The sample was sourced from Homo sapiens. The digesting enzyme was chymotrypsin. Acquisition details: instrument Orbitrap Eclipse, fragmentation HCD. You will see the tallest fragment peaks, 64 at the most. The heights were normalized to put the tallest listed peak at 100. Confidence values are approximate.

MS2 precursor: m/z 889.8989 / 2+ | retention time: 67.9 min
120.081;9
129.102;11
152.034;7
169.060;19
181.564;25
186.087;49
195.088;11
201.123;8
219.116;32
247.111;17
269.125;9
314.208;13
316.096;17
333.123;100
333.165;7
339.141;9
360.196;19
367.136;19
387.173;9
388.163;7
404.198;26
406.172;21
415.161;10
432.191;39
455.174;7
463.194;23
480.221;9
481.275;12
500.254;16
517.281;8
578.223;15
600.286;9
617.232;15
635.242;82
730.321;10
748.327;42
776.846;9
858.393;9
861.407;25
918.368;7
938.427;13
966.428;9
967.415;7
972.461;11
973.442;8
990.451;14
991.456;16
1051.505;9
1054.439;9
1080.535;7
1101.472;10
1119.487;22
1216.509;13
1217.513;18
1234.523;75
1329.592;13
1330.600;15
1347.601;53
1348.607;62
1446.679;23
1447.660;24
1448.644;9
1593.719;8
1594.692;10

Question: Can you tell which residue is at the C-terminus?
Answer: Tyrosine (Y).

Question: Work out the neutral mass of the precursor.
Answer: 1777.783 Da, the result of (m/z minus 1.00728) times 2.

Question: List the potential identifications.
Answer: GQM(ox)VIDEELLGDGHSY (high, 99%)

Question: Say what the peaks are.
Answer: b2-NH3 (169.060) | b2 (186.087) | GH internal (195.088) | M(ox)V-CO internal (219.116) | M(ox)V internal (247.111) | b3-CH4SO (269.125) | b3-NH3 (316.096) | b3 (333.123) | M(ox)VI internal (360.196) | GDGH internal (367.136) | y3-H2O (388.163) | a4 (404.198) | y3 (406.172) | b4-NH3 (415.161) | b4 (432.191) | y4 (463.194) | b5-CH4SO (481.275) | y5 (578.223) | y6-H2O (617.232) | y6 (635.242) | y7-H2O (730.321) | y7 (748.327) | y8 (861.407) | y9 (990.451) | y9 M+1 (991.456) | y10-H2O (1101.472) | y10 (1119.487) | y11-H2O (1216.509) | y11-H2O M+1 (1217.513) | y11 (1234.523) | y12-H2O (1329.592) | y12-H2O M+1 (1330.600) | y12 (1347.601) | y12 M+1 (1348.607) | y13 (1446.679) | y14 (1593.719)

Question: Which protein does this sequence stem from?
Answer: Proteasome subunit beta type-4 (PSMB4, P28070), residues 113 to 128.

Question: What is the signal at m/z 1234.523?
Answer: Assignment for m/z 1234.523: y11, i.e. the last 11 residues (DEELLGDGHSY), charge 1+.

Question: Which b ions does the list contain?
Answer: b2, b3 and b4.

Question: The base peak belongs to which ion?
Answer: m/z 333.123 is labelled b3, which refers to the first 3 residues (GQM), charge 1+.